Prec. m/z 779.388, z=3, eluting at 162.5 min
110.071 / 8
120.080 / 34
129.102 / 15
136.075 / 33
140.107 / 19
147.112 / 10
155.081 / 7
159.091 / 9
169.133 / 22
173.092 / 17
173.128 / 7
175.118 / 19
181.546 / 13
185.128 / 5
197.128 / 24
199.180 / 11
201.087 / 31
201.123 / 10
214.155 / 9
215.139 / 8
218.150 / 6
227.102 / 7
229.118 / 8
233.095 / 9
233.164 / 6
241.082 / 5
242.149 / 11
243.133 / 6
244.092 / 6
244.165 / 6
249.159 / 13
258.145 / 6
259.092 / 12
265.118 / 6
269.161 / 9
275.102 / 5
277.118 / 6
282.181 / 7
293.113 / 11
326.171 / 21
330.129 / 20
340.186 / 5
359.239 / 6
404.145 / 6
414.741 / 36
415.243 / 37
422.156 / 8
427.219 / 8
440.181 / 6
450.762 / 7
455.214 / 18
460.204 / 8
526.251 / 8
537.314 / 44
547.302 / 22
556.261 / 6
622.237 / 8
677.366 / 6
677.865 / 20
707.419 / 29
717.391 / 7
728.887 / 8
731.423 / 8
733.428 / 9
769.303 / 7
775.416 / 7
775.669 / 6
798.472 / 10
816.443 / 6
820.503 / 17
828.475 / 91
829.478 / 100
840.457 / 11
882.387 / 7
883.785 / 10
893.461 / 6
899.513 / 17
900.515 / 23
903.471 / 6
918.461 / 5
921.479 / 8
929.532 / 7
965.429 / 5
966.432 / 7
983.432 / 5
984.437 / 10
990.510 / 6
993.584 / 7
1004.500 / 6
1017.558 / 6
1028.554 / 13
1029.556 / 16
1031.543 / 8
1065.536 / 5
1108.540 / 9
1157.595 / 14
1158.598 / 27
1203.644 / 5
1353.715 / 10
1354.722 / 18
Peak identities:
immonium F 120.080
immonium Y 136.075
a2 173.092
y1 175.118
b2 201.087
int PVE 326.171
b3 330.129
y3 359.239
int EEY-H2O 404.145
y7^2+ 414.741
y7^2+ iso1 415.243
int EEY 422.156
int TPVE 427.219
int YEF 440.181
int PVEE 455.214
int PVEEA 526.251
y5 547.302
b5 622.237
y12^2+ 677.366
y6 731.423
b6 769.303
y14-H2O^2+ 775.416
y7 828.475
b7 882.387
y8 899.513
b8-H2O 965.429
b8 983.432
y9 1028.554
y9 iso1 1029.556
y10 1157.595
y12 1353.715
Sequence: AEEYEFLTPVEEAPK(prop)GMLAR, 90%
Elemental formula: C105H162N24O34S
Calculated monoisotopic mass: 2335.1406 Da
Bonds covered: 14 of 19
Measured neutral mass: 2335.142 Da
Residues the ladder does not order: A1-E2, Y4-E5, P9-V10, G16-M17, L18-A19

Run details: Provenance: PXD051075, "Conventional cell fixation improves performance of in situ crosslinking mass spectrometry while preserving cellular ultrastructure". Species listed for the study: Escherichia coli and Homo sapiens. Sample details: strain: A549; material: cells; treatment: no fixation; dose: 1 mM labeling reagent; time: 30 min labeling; medium: Ham's F-12K with 10% FBS. The digesting enzyme was trypsin. The spectra come from Orbitrap Eclipse, and fragmentation was by HCD.